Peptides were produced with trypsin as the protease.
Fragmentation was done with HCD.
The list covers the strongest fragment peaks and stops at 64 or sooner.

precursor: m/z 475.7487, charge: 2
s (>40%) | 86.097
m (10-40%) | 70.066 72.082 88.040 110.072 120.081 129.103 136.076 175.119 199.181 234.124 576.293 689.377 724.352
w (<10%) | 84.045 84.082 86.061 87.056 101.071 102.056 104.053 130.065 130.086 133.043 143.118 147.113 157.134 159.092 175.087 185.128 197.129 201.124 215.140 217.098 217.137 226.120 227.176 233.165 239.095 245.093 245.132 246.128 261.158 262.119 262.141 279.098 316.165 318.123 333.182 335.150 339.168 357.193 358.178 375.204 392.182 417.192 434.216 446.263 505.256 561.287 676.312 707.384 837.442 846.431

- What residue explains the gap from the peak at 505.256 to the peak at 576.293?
  The peaks are 71.037 apart, matching alanine (A) with residue mass 71.037.

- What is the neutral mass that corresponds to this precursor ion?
  By the relation M = (m/z − 1.00728) × 2, M is 949.483 Da.

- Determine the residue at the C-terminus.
  The residue is arginine (R).

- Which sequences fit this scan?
  NFLAAVC[Carbamidomethyl]R
Match confidence: secure, 99%

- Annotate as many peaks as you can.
  imm(V) 72.082 | imm(L/I) 86.097 | a1 87.056 | imm(F) 120.081 | imm(C(cam)) 133.043 | int LA-CO 157.134 | y1 175.119 | int LA 185.128 | int FL-CO 233.165 | a2 234.124 | b2-NH3 245.093 | int FL 261.158 | b2 262.119 | y2-NH3 318.123 | y2 335.150 | b3-H2O 357.193 | b3-NH3 358.178 | b3 375.204 | y3-NH3 417.192 | y3 434.216 | y4 505.256 | y5 576.293 | y6 689.377
Probable co-eluting peptide: LIYDLADK, charge 2, m/z 475.76; its peaks: y1 147.113 | b2 227.176 | y2 262.141 | y4 446.263 | y5 561.287 | y6 724.352 | y7 837.442